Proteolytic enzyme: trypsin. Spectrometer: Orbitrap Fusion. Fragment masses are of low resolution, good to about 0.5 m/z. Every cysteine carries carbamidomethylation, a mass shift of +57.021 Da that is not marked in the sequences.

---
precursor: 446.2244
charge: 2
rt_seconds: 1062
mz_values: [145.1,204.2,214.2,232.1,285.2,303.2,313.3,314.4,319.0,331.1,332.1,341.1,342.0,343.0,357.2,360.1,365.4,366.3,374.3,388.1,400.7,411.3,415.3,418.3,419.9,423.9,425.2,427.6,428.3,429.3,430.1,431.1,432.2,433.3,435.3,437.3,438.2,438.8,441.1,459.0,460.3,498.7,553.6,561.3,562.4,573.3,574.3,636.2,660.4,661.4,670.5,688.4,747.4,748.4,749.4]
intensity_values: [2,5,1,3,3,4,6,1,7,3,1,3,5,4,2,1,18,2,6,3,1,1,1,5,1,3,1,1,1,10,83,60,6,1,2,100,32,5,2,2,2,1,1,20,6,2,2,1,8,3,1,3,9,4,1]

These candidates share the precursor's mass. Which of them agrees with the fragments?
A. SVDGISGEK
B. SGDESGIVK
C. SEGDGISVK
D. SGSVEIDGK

Select D (SGSVEIDGK).

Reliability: very high
Fragment matches:
145.1  b2
232.1  b3
303.2  a4
313.3  b4-H2O
331.1  b4
365.4  y7-H2O^2
374.3  y7^2
437.3  p-H2O^2
460.3  b5
561.3  y5
562.4  y5 isotope
688.4  b7
747.4  y7
748.4  y7 isotope